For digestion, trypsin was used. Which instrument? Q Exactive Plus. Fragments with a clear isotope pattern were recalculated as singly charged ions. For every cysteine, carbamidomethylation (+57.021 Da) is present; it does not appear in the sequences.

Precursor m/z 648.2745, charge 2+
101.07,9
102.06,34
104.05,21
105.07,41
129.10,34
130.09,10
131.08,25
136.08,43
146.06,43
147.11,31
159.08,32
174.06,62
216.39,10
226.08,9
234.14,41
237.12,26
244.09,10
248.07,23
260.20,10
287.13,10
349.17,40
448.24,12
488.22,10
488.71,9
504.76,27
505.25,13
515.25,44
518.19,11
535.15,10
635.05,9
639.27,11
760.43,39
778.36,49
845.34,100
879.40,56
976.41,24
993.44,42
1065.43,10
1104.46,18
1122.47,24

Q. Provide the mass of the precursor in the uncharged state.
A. 1294.534 Da, the result of (m/z minus 1.00728) times 2.

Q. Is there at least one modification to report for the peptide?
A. Modified: yes (acetylation on the N-terminus).

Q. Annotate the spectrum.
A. 174.06 b1, 879.40 y8, 778.36 y7, 146.06 a1, 993.44 y9, 234.14 y2, 349.17 y3, 129.10 y1-H2O, 102.06 immonium E, 147.11 y1, 1122.47 y10, 976.41 y9-NH3, 104.05 immonium M, 1104.46 y10-H2O, 448.24 y4, 518.19 b4, 639.27 p-H2O++, 130.09 y1-NH3, 488.22 y9-H2O++, 244.09 internal EN, 488.71 y9-NH3++, 226.08 internal EN-H2O

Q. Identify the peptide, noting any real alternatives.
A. [+42.0106]-MENTENSVDSK
Match confidence: 99%
Lower-ranked matches: none

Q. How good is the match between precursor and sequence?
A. With a calculated m/z of 648.2746, the error comes to -0.2 ppm.

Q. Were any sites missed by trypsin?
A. Zero.

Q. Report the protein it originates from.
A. Caspase-3 (CASP3, P42574), residues 1 to 11.